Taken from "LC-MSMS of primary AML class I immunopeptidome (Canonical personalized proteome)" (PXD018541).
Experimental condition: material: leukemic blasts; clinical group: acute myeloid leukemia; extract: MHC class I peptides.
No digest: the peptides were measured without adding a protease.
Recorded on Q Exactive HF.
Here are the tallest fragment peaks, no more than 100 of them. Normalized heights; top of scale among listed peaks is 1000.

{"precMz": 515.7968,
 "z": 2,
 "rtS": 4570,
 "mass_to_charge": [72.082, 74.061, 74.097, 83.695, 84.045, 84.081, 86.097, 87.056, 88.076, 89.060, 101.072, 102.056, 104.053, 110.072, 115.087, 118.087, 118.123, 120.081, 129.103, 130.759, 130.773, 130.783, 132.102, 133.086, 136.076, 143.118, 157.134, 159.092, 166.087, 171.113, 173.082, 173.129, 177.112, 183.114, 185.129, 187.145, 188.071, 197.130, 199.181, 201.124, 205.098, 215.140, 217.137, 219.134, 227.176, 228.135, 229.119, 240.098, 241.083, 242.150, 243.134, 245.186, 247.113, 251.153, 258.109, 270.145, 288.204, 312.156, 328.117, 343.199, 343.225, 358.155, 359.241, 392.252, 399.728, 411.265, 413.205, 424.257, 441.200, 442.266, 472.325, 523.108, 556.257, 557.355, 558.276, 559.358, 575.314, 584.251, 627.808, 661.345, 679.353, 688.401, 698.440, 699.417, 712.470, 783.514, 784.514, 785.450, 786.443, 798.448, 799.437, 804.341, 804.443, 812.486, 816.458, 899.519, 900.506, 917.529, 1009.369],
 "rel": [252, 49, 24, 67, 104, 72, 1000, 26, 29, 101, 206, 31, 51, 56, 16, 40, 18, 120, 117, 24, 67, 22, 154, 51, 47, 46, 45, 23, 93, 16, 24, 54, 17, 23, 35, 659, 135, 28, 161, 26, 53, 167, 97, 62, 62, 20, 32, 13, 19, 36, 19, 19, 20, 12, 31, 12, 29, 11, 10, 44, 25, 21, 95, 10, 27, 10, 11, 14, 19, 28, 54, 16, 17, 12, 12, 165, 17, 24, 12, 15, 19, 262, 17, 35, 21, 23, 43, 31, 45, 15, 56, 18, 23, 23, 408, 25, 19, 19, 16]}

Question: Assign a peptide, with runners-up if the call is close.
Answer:
- TLQESLARL (99%)

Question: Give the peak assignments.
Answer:
74.061,a1
84.045,imm E-H2O
86.097,imm L/I
101.072,imm Q
102.056,imm E
132.102,y1
157.134,LA-CO internal
173.129,SL-CO internal
183.114,SL-H2O internal
185.129,LA internal
187.145,a2
197.130,b2-H2O
201.124,SL internal
215.140,b2
240.098,QE-H2O internal
242.150,LQ internal
258.109,QE internal
288.204,y2
343.199,b3
359.241,y3
399.728,y7-H2O++
472.325,y4
559.358,y5
688.401,y6
798.448,y7-H2O
799.437,y7-NH3
816.458,y7

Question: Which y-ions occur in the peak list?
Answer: y1, y2, y3, y4, y5, y6 and y7.

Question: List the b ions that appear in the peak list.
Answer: b2 and b3.